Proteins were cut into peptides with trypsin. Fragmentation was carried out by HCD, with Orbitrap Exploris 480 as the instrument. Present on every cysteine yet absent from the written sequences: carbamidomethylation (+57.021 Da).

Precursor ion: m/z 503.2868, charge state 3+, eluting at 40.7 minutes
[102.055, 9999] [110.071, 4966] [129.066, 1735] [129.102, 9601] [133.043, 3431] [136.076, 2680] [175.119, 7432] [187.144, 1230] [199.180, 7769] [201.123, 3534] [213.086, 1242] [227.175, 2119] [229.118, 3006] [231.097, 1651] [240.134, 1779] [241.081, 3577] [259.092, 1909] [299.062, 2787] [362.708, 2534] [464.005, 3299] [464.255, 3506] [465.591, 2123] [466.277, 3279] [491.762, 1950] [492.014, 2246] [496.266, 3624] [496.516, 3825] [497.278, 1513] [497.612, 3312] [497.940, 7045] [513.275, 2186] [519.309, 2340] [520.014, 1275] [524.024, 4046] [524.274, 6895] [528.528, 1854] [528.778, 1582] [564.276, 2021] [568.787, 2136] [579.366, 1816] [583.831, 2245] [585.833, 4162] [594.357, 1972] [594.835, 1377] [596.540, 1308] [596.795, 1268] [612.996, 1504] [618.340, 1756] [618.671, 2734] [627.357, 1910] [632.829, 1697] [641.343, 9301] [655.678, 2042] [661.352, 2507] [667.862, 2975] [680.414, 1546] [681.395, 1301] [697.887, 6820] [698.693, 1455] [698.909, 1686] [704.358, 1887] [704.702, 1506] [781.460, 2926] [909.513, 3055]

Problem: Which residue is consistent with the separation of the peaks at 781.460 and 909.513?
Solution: Spacing 128.053 -> glutamine (Q), residue mass 128.059.

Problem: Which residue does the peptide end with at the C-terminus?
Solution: Arginine, symbol R.

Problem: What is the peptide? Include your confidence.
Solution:
* LLDEKQTTIYKR, probability 0.99

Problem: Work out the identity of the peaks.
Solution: 102.055: immonium E | 136.076: immonium Y | 175.119: y1+ | 199.180: a2+ | 227.175: b2+ | 465.591: y11+++ | 466.277: y3+ | 497.278: prec-H2O+++ | 497.612: prec-NH3+++ | 513.275: b9-NH3++ | 519.309: y8++ | 579.366: y4+ | 583.831: y9++ | 632.829: y10-NH3++ | 641.343: y10++ | 680.414: y5+ | 697.887: y11++ | 781.460: y6+ | 909.513: y7+